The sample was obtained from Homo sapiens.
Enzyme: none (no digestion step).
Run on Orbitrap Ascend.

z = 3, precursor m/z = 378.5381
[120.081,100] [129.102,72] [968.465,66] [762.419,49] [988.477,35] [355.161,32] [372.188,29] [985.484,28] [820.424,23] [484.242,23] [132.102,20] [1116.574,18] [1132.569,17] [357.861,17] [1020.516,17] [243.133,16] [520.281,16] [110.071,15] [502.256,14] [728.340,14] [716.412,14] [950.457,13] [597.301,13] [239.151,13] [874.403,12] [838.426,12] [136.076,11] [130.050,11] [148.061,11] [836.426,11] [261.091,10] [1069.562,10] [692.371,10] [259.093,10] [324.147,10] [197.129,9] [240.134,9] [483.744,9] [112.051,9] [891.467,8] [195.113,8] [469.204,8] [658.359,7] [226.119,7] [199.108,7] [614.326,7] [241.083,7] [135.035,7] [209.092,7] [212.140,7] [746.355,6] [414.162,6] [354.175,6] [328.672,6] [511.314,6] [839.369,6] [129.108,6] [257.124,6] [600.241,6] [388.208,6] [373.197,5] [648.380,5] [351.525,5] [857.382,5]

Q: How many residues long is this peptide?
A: Residues: 9.

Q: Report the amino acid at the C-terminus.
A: That is leucine or isoleucine (L/I).

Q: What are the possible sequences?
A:
1. KQDNKKMEL, 99%

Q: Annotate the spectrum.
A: 132.102: y1 +L | 520.281: y4 +KME | 648.380: y5 +K | 762.419: y6 +N | 372.188: b3 +KQD | 614.326: b5 +NK | 243.133: y2-18 | 373.197: y6-17^2 | 988.477: y8-17 | 239.151: b2-18 | 240.134: b2-17 | 120.081: b2-18^2 | 354.175: b3-18 | 355.161: b3-17 | 469.204: b4-17 | 597.301: b5-17 | 985.484: b8-17

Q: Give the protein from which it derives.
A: Tyrosine-protein kinase JAK1 (JAK1, P23458), residues 386 to 394.

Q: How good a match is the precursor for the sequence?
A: Theory gives m/z 378.5376; the error is then +1.3 ppm.

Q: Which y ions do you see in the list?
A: y1, y4, y5 and y6.